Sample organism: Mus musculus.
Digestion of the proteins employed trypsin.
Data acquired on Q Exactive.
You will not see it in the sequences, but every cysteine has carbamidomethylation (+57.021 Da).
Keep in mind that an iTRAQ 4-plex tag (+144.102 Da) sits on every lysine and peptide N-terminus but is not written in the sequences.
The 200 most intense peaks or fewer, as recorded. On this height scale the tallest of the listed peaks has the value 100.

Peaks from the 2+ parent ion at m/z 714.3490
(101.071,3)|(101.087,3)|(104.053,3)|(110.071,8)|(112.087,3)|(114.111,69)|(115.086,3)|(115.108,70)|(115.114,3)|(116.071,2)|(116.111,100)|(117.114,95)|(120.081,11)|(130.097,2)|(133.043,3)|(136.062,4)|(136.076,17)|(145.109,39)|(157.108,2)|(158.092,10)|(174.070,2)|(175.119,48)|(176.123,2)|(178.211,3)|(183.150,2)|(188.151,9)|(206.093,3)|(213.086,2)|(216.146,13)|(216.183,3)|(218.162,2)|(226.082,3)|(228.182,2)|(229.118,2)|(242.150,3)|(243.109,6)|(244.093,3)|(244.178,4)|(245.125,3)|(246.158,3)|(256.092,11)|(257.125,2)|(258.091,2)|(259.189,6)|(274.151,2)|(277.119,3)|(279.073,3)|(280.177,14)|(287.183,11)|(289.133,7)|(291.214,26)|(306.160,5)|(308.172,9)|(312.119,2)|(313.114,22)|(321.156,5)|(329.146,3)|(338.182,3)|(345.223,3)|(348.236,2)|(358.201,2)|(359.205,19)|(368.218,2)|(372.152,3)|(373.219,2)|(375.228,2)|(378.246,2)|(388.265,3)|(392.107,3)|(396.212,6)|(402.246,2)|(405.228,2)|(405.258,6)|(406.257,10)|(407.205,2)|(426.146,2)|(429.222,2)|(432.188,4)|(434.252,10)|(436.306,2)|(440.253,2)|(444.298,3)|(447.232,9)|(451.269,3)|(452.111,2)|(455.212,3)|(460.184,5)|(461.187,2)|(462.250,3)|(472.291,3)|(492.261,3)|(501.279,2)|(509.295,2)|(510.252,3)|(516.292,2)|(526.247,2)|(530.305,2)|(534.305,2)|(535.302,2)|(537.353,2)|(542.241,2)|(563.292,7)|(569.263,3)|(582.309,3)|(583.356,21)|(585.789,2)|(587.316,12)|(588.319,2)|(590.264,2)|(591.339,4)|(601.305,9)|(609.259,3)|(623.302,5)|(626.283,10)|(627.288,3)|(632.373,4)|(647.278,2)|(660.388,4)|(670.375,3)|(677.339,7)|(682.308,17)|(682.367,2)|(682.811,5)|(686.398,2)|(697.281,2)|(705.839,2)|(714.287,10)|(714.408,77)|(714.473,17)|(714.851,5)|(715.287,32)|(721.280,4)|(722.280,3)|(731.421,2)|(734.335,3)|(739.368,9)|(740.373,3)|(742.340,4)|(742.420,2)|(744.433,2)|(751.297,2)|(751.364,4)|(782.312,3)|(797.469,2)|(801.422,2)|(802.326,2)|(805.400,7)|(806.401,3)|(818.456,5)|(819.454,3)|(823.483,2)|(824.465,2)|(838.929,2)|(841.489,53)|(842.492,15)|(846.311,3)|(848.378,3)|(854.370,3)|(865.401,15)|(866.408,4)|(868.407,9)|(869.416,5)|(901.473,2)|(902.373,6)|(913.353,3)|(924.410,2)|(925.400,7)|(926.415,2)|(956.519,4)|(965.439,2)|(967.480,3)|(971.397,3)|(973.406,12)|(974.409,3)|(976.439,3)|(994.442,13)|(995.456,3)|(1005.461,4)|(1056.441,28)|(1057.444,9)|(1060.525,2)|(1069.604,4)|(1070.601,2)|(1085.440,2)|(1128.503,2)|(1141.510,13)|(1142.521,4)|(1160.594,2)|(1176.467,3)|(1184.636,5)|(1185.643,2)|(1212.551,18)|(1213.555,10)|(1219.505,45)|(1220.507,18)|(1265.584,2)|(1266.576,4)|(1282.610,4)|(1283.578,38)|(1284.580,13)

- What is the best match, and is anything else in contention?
  AAFENQMSVMR
ID confidence: near certain, 99%

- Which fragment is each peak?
  m/z 101.071: Imm-Q
m/z 104.053: Imm-M
m/z 112.087: Imm-R-NH3
m/z 114.111: tag reporter
m/z 115.108: tag reporter
m/z 115.114: tag reporter
m/z 116.111: tag reporter
m/z 117.114: tag reporter
m/z 120.081: Imm-F
m/z 145.109: whole tag
m/z 157.108: y1-H2O
m/z 158.092: y1-NH3
m/z 175.119: y1
m/z 176.123: y1 M+1
m/z 188.151: a1
m/z 216.146: b1
m/z 259.189: a2
m/z 287.183: b2
m/z 289.133: y2-NH3
m/z 306.160: y2
m/z 372.152: ENQ internal
m/z 405.228: y3
m/z 406.257: a3
m/z 434.252: b3
m/z 492.261: y4
m/z 535.302: a4
m/z 563.292: b4
m/z 623.302: y5
m/z 677.339: b5
m/z 705.839: p-NH3++
m/z 734.335: y6-NH3
m/z 751.364: y6
m/z 805.400: b6
m/z 806.401: b6 M+1
m/z 848.378: y7-NH3
m/z 865.401: y7
m/z 866.408: y7 M+1
m/z 976.439: y8-H2O
m/z 994.442: y8
m/z 1005.461: b8-H2O
m/z 1141.510: y9
m/z 1142.521: y9 M+1
m/z 1212.551: y10
m/z 1213.555: y10 M+1

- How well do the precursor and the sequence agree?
  Theory gives m/z 714.3482; the error is then +1.1 ppm.